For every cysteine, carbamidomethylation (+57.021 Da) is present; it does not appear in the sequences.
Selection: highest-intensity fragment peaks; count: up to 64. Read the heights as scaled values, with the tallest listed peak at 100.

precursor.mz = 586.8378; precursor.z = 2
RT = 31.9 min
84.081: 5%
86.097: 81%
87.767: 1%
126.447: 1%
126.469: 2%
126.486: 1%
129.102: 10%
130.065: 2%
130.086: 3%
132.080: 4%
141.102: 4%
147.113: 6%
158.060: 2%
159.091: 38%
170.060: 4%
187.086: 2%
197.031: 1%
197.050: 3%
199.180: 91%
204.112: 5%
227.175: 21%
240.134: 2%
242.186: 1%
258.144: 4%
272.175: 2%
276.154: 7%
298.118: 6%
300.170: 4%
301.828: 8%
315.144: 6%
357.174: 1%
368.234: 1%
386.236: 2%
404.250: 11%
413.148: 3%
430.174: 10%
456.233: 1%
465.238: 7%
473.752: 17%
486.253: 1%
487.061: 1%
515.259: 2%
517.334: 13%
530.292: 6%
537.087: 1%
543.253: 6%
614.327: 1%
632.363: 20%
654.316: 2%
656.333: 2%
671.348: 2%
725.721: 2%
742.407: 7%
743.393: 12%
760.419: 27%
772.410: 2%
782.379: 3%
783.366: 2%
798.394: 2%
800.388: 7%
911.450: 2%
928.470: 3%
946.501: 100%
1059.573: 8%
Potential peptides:
  IIWQDIKEK | 0.99
Modified residues: none | Cleavages seen: 8 of 8 | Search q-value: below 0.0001 | From protein: Isocitrate dehydrogenase [NADP] (SMACR_06282, A0A8S8ZWI8) | Organism: Sordaria macrospora | Measured neutral mass: 1171.661 Da
Interpreted peaks:
84.081: 5% <Imm-K-NH3>
86.097: 81% <Imm-L/I>
87.767: 1% <?>
126.447: 1% <?>
126.469: 2% <?>
126.486: 1% <?>
129.102: 10% <y1-H2O>
130.065: 2% <?>
130.086: 3% <y1-NH3>
132.080: 4% <?>
141.102: 4% <?>
147.113: 6% <y1>
158.060: 2% <?>
159.091: 38% <Imm-W>
170.060: 4% <?>
187.086: 2% <?>
197.031: 1% <?>
197.050: 3% <?>
199.180: 91% <a2>
204.112: 5% <?>
227.175: 21% <b2>
240.134: 2% <?>
242.186: 1% <int IK>
258.144: 4% <y2-H2O>
272.175: 2% <int IW-CO>
276.154: 7% <y2>
298.118: 6% <?>
300.170: 4% <int IW>
301.828: 8% <?>
315.144: 6% <int WQ>
357.174: 1% <int QDI>
368.234: 1% <?>
386.236: 2% <y3-H2O>
404.250: 11% <y3>
413.148: 3% <?>
430.174: 10% <int WQD>
456.233: 1% <?>
465.238: 7% <y7-NH3(2+)>
473.752: 17% <y7(2+)>
486.253: 1% <int DIKE>
487.061: 1% <?>
515.259: 2% <?>
517.334: 13% <y4>
530.292: 6% <y8(2+)>
537.087: 1% <?>
543.253: 6% <int IWQD>
614.327: 1% <?>
632.363: 20% <y5>
654.316: 2% <?>
656.333: 2% <b5>
671.348: 2% <?>
725.721: 2% <?>
742.407: 7% <y6-H2O>
743.393: 12% <y6-NH3>
760.419: 27% <y6>
772.410: 2% <?>
782.379: 3% <?>
783.366: 2% <?>
798.394: 2% <?>
800.388: 7% <?>
911.450: 2% <?>
928.470: 3% <?>
946.501: 100% <y7>
1059.573: 8% <y8>

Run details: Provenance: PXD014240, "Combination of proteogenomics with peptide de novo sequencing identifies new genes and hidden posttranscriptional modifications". The sample under study is from Sordaria macrospora. The sample: strain: R19027 (wild type); genotype: wild type; genome: PRJNA391581; material: mycelium; time: 7 days; medium: BMM liquid medium; method: trypsin digestion, pH 8. Enzyme used for proteolysis: trypsin.